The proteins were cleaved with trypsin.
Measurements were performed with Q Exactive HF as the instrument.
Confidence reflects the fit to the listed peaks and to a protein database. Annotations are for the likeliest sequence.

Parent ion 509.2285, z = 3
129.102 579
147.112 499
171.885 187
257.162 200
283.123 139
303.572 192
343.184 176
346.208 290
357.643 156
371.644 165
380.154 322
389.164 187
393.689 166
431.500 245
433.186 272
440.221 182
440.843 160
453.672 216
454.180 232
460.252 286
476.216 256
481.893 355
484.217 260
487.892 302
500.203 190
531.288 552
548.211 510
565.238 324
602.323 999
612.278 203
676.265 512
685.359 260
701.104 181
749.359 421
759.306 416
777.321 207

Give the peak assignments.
[(147.112, "y1 +K"), (346.208, "y3 +AQ"), (460.252, "y4 +N"), (531.288, "y5 +A"), (602.323, "y6 +A"), (749.359, "y7 +M(+15.99)"), (433.186, "b3 +REM(+15.99)"), (548.211, "b4 +D"), (676.265, "b5 +Q"), (777.321, "b6 +T"), (389.164, "b6²⁺"), (129.102, "y1-H2O"), (257.162, "y2-H2O"), (685.359, "y7-CH4SO"), (484.217, "b4-CH4SO"), (759.306, "b6-H2O"), (380.154, "b6-H2O²⁺"), (453.672, "b7-H2O²⁺"), (487.892, "precursor-CH4SO³⁺")]

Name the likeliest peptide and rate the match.
#1 REM(+15.99)DQTM(+15.99)AANAQK (99%)

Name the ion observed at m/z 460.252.
For m/z 460.252, the assignment is y4: the last 4 residues (NAQK), charge 1+.

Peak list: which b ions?
b3, b4, b5 and b6.